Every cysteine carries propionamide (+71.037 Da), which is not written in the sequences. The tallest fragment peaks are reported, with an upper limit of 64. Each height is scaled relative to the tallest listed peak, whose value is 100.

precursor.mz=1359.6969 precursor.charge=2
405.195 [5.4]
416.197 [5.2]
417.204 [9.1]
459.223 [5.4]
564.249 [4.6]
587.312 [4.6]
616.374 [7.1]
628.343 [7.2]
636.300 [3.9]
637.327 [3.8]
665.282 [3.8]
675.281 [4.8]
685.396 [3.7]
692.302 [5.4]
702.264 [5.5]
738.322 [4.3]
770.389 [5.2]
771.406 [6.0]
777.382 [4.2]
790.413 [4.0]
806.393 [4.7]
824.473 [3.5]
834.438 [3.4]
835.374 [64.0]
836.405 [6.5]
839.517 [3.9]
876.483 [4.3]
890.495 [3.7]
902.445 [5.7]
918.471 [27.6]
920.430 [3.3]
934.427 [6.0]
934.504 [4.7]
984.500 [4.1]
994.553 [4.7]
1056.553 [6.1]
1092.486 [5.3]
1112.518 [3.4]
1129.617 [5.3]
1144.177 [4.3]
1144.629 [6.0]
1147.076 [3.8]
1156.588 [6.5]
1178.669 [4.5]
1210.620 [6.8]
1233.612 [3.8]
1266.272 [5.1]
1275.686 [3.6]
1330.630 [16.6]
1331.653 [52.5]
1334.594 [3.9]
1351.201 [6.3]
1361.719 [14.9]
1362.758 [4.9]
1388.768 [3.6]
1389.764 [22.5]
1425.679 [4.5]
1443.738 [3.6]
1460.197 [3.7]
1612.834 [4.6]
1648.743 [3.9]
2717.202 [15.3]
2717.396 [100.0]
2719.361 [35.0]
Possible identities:
1) FELCQLLPLFLPPTTVPPECYR (90%)
PTMs: only the fixed ones
Chemical formula: C128H196N28O33S2
Calculated monoisotopic mass: 2717.3961 Da
Share of listed intensity explained: 27%
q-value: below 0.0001
Species: Homo sapiens
Order not fixed by the main ion series: F1-C4, P8-F10, P13-T15, P18-R22
Fragment ions: 416.197: internal LCQ, 564.249: b4+, 675.281: b5-NH3+, 692.302: b5+, 738.322: y5+, 835.374: y6+, 918.471: b7+, 934.427: y7+, 1156.588: y19-NH3++, 1233.612: y10+, 1275.686: b10+, 1330.630: y11+, 1351.201: prec-NH3++, 1388.768: b11+, 1443.738: y12+

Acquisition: In terms of species, the sample is from Homo sapiens. Experimental condition: material: cerebral cortex; clinical group: chronic traumatic encephalopathy; extract: sarkosyl-insoluble fraction. Digestion of the proteins employed trypsin. Instrument: timsTOF Pro.